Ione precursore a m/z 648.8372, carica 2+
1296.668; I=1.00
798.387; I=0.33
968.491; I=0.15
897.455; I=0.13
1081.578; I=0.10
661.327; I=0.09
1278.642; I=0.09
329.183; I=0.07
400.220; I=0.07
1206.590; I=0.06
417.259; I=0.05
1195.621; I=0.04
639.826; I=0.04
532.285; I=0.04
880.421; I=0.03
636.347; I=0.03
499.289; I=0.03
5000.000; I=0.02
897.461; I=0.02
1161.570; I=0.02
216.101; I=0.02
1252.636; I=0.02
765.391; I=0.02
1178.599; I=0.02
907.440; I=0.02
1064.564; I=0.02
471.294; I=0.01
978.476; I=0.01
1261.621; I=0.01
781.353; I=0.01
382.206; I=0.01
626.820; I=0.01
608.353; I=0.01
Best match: TNLAVHEDKNR
Probability correct: 0.99
Next best: none in contention
PTMs: none
Molecular formula: C53H89N19O19
Explained intensity: 86%
Bonds covered: 8 of 10
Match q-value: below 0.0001
Order not fixed by the main ion series: K9-R11
Peak labels: {"y3+": 417.259, "y4+": 532.285, "y5+": 661.327, "y6+": 798.387, "y7+": 897.455, "y8+": 968.491, "y9+": 1081.578, "y10+": 1195.621, "b2+": 216.101, "b3+": 329.183, "b4+": 400.220, "b5+": 499.289, "b6+": 636.347, "b7+": 765.391, "b8+": 880.421, "y10-NH3+": 1178.599, "b4-H2O+": 382.206, "a5+": 471.294, "a6+": 608.353, "precursor+": 1296.668}

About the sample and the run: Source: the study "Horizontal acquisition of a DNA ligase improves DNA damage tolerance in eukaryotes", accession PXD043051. Sample: Adineta vaga. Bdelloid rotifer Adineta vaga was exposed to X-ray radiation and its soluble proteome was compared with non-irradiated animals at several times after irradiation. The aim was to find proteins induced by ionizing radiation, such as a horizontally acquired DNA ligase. Sample details: material: whole animal soluble protein extract. The enzyme used for digestion was trypsin. The instrument in this experiment was timsTOF Pro.